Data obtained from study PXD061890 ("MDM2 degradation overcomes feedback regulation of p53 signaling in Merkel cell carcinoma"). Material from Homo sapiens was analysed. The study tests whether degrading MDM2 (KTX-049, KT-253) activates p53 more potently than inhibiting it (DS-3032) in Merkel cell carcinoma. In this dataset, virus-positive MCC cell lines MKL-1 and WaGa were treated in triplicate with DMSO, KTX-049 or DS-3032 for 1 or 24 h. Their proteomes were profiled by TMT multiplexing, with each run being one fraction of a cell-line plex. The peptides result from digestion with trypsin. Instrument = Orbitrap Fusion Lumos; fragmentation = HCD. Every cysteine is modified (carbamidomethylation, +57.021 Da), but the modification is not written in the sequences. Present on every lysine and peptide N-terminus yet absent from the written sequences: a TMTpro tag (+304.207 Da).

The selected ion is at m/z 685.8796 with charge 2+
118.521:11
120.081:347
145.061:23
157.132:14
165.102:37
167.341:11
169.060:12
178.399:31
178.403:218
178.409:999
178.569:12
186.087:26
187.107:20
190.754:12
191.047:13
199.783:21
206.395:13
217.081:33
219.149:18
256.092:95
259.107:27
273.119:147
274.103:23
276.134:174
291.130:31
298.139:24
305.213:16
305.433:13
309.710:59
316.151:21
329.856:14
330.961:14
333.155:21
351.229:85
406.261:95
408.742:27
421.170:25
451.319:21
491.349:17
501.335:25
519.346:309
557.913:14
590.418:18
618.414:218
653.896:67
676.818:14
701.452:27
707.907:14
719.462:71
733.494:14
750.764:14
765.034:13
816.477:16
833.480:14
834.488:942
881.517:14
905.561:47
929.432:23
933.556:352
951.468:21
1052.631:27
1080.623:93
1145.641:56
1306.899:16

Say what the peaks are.
- 291.130: y3
- 406.261: b1
- 519.346: b2
- 618.414: b3
- 719.462: b4
- 834.488: b5
- 933.556: b6
- 1080.623: b7
- 145.061: y2-H2O
- 273.119: y3-H2O
- 274.103: y3-NH3
- 421.170: y4-NH3
- 501.335: b2-H2O
- 701.452: b4-H2O
- 816.477: b5-H2O
- 491.349: a2
- 590.418: a3
- 905.561: a6
- 1052.631: a7
- 186.087: int QG
- 217.081: int TD
- 276.134: int FQ
- 298.139: int VTD-H2O
- 316.151: int VTD
- 333.155: int FQG
- 120.081: Imm-F
- 305.213: intact tag

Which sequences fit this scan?
TIVTDVFQGS
Confidence in the match: very strong, 99%
Close rivals: none

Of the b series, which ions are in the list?
b1, b2, b3, b4, b5, b6 and b7.